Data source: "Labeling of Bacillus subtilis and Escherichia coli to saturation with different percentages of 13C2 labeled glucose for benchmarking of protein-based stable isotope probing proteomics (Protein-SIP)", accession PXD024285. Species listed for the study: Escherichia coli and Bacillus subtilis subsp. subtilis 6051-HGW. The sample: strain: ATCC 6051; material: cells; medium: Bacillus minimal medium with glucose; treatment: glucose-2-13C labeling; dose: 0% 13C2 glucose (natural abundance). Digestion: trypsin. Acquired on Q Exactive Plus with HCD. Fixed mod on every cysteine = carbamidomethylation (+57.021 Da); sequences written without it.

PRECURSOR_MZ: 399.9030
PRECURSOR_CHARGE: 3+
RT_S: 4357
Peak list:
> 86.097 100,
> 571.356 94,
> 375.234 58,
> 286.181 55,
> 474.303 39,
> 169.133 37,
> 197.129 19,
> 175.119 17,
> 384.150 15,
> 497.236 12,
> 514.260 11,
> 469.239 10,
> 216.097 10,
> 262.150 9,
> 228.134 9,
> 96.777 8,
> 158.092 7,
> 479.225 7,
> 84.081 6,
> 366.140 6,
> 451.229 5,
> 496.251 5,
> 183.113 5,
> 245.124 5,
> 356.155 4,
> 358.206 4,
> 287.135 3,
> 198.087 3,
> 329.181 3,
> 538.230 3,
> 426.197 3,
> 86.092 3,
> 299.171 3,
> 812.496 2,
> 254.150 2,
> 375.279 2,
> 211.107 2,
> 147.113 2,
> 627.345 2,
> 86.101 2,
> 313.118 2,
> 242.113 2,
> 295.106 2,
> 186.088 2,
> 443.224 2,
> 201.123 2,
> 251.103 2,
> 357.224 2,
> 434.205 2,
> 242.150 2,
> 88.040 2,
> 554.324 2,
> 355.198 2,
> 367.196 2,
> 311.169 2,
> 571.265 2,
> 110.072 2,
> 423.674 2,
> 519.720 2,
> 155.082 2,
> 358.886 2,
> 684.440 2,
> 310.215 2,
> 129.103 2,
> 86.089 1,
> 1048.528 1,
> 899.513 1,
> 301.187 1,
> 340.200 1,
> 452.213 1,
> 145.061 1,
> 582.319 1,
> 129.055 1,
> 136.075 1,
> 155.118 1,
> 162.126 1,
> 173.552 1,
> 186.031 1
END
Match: LNASGALPVLSR
Estimated confidence: 0.99
Calculated monoisotopic mass: 1196.6877 Da
Precursor mass error: -0.5 ppm
Source protein: N-acetylmuramoyl-L-alanine amidase LytC (lytC, Q02114)
Taxon: Bacillus subtilis
Neutral mass: 1196.687 Da
Residues whose order the peaks leave open: L1-N2
Assignments: L/I immonium = 86.097 | int(SG) = 145.061 | y1-NH3 = 158.092 | int(PV-CO) = 169.133 | y1 = 175.119 | int(LS-H2O) = 183.113 | int(NA) = 186.088 | int(PV) = 197.129 | int(ASG-H2O) = 198.087 | int(LS) = 201.123 | b2-NH3 = 211.107 | int(ASG) = 216.097 | b2 = 228.134 | int(GAL) = 242.150 | y2-NH3 = 245.124 | y2 = 262.150 | y5++ = 286.181 | int(ASGA) = 287.135 | b3 = 299.171 | int(SGAL) = 329.181 | y3-H2O = 357.224 | y3-NH3 = 358.206 | y3 = 375.234 | b5-NH3 = 426.197 | b5 = 443.224 | y4 = 474.303 | b6-H2O = 496.251 | b6-NH3 = 497.236 | b6 = 514.260 | y5-NH3 = 554.324 | y5 = 571.356 | b7 = 627.345 | y6 = 684.440 | y8 = 812.496